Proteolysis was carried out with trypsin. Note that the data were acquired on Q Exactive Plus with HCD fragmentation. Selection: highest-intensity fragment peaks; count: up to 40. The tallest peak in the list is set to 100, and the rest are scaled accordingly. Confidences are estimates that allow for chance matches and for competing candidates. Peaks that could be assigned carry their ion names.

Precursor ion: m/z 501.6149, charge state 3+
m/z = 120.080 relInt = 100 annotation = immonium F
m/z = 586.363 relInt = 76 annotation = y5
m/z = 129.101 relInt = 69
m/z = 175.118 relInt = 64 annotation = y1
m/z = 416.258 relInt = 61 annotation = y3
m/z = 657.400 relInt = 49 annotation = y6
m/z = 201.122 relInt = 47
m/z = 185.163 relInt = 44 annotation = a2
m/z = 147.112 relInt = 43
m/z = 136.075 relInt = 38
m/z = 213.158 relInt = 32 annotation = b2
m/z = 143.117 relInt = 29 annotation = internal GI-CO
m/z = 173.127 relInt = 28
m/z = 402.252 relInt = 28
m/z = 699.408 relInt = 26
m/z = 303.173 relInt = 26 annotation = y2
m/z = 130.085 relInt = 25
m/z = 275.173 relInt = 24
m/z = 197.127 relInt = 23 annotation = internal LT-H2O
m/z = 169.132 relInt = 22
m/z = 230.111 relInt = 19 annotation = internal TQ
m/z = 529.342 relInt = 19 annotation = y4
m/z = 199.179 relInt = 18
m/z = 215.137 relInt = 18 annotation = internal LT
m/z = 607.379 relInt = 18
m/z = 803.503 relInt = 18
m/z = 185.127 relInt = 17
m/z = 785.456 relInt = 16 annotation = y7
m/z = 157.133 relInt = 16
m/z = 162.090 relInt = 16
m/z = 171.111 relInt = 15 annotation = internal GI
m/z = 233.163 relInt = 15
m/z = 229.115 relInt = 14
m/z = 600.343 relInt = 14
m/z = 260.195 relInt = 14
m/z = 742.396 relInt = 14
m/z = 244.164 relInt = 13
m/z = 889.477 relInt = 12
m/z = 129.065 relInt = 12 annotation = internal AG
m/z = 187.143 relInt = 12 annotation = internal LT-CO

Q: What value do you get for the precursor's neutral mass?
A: Computed: 1501.823 Da. Method: (m/z − 1.00728) × 3.

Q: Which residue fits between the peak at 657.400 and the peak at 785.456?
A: Difference 128.056, in line with glutamine (Q) (residue mass 128.059).

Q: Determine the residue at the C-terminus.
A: Arginine, i.e. R.

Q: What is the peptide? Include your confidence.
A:
- VLTQFEQAGILQR (prob. 0.99)

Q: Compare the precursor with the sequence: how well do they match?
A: The m/z calculates to 501.6157, so the error is -1.6 ppm.

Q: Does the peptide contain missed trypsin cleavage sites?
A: No.

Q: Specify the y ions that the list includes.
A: y1, y2, y3, y4, y5, y6 and y7.

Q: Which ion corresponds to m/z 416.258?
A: At m/z 416.258 the ion is y3, which denotes the last 3 residues (LQR), charge 1+.